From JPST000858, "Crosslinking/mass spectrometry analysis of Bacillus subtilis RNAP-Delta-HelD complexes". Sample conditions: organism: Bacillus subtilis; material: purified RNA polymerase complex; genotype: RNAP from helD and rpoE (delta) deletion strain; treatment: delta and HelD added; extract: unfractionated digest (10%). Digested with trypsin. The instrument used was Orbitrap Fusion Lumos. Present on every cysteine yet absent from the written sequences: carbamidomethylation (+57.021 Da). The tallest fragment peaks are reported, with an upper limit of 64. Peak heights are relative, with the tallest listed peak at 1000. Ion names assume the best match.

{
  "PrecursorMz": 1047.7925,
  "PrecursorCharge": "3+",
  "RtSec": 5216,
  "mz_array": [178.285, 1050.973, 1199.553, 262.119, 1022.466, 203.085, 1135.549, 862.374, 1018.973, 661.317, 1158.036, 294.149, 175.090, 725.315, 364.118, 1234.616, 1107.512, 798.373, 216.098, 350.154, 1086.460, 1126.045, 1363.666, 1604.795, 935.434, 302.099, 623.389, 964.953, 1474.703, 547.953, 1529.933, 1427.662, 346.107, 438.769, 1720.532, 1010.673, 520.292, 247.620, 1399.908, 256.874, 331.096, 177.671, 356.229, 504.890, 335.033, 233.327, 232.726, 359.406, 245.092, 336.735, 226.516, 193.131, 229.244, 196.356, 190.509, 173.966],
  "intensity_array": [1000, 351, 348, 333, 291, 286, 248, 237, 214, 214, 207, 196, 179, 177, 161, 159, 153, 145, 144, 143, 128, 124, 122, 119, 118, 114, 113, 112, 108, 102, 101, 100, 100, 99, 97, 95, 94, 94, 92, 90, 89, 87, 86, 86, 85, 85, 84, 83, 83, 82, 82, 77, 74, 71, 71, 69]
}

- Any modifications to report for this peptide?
  Yes, modified as follows: oxidation on M7 and oxidation on M26.

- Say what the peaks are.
  294.15 -> y2 +M[+15.9949]K | 725.32 -> y6 | 862.37 -> y7 +H | 1086.46 -> y9 +SH | 1199.55 -> y10 +L | 1427.66 -> y12 +EV | 964.95 -> y16++ | 1022.47 -> y17++ +D | 1050.97 -> y18++ +G | 1107.51 -> y19++ +I | 1158.04 -> y20++ +T | 203.09 -> b2 +AM | 350.15 -> b3 +F | 661.32 -> y6-CH4SO | 798.37 -> y7-CH4SO | 935.43 -> y8-CH4SO | 1135.55 -> y10-CH4SO | 1234.62 -> y11-CH4SO | 1363.67 -> y12-CH4SO | 1018.97 -> y18-CH4SO++ | 1126.05 -> y20-CH4SO++ | 175.09 -> a2 | 302.10 -> int GDE | 346.11 -> int TDM[+15.9949]-H2O | 364.12 -> int TDM[+15.9949]

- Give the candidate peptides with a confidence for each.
  1. AMFNTDM[+15.9949]TIGDEMLQEVLSHHSDTQM[+15.9949]K | 98%

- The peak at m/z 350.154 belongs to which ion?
  mz=350.154; ion=b3; description=the first 3 residues (AMF), charge 1+